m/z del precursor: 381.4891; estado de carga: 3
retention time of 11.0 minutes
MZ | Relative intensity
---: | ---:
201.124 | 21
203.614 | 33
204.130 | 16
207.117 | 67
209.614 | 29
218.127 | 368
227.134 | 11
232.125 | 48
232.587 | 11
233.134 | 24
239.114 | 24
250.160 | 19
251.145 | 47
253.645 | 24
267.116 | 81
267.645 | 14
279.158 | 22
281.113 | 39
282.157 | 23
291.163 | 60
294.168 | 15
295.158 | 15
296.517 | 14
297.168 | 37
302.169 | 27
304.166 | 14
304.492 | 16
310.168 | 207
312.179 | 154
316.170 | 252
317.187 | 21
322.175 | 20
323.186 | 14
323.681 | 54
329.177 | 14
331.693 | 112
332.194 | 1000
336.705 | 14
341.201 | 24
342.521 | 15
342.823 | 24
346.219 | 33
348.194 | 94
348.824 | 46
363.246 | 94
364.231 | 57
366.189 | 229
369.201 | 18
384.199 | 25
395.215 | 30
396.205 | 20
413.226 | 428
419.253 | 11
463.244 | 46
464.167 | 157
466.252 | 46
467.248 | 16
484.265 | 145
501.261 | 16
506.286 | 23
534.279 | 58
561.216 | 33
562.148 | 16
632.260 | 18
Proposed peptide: S[Phospho]RAS[Phospho]PATHR
Posterior probability: 0.99
Calculated monoisotopic mass: 1141.4431 Da
Cleavages seen: 4 of 8
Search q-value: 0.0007
Protein match: Serine/arginine repetitive matrix protein 2 (SRRM2, Q9UQ35)
Residues: 1866-1874
Precursor neutral mass: 1141.445 Da
Order taken from the database: S1-S4, H8-R9
Identified fragments: 312.179 = y(2) | 413.226 = y(3) | 207.117 = y(3)++ | 484.265 = y(4) | 291.163 = y(5)++ | 562.148 = b(4) | 294.168 = y(2)-H2O | 395.215 = y(3)-H2O | 396.205 = y(3)-NH3 | 466.252 = y(4)-H2O | 282.157 = y(5)-H2O++ | 297.168 = b(3)-H3PO4 | 464.167 = b(4)-H3PO4 | 232.587 = b(4)-H3PO4++ | 561.216 = b(5)-H3PO4 | 281.113 = b(5)-H3PO4++ | 632.260 = b(6)-H3PO4

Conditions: The biological source of the sample is Homo sapiens. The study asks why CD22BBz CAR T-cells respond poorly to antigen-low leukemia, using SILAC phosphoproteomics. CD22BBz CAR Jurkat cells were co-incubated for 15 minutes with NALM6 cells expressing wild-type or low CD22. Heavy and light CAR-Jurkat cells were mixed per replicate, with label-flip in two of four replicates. Recorded for this sample: strain: Jurkat (CD22BBz CAR clone) co-incubated with NALM6; material: cells; time: 15 min co-incubation; extract: phosphopeptides (TiO2 and Fe-NTA enrichment); fraction: high pH fraction 11. The peptides result from digestion with trypsin. Acquired on Q Exactive HF-X with HCD.